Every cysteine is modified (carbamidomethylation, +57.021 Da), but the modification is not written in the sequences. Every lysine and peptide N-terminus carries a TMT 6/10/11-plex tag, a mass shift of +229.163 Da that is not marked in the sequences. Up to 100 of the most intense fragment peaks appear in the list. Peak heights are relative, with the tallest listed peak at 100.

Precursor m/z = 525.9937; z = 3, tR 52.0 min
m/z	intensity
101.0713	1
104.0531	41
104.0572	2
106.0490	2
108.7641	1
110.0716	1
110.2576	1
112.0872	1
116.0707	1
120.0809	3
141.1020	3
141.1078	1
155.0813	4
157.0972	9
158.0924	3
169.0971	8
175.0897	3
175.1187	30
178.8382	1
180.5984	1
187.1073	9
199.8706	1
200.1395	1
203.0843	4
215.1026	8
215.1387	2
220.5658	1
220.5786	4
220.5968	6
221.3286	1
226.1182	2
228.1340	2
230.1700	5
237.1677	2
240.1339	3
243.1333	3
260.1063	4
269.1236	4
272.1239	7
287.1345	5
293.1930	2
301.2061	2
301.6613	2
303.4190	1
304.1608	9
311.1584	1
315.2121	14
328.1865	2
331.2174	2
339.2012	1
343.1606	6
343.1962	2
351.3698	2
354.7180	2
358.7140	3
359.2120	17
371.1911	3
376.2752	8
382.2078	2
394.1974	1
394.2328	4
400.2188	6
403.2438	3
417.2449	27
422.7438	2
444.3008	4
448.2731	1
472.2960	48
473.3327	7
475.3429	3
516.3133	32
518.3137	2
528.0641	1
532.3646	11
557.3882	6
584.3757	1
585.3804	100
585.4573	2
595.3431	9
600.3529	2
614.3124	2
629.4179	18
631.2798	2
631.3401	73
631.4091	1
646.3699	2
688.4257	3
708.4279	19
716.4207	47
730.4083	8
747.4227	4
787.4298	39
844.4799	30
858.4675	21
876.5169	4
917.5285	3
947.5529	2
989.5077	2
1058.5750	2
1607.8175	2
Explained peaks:
mz,ion
708.43,b_4
629.42,y_4
315.21,y_4++
532.36,y_3
595.34,b_3
376.28,y_1
230.17,intact tag
876.52,b_6
120.08,F immonium
475.34,y_2
947.55,b_7
301.21,b_1
448.27,b_2
Interpretation: AFFLPAAPGVK 90%
Modifications: only the fixed ones | Chemical formula: C72[13C]8H124N14[15N]2O16 | Error: +0.2 ppm | Intensity explained: 12% | Protein's organism: Oceanidesulfovibrio marinus | Residues the ladder does not order: P5-A6
Likely co-fragmented peptide: ELLMAGVDVLER/3 at m/z 525.30, with y_1 175.12, y_2 304.16, y_3 417.24, b_2 472.30, y_4 516.31, b_3 585.38, y_5 631.34, b_4 716.42, y_6 730.41, y_7 787.43, b_6 844.48, y_8 858.47, y_9 989.51, b_8 1058.58

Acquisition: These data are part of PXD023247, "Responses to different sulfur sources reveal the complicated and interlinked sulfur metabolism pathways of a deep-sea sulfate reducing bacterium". Derived from Oceanidesulfovibrio marinus. Sample conditions: run type: fraction series; strain: CS1; material: cells. Cleaved with trypsin. Run on Q Exactive Plus, fragmented with HCD.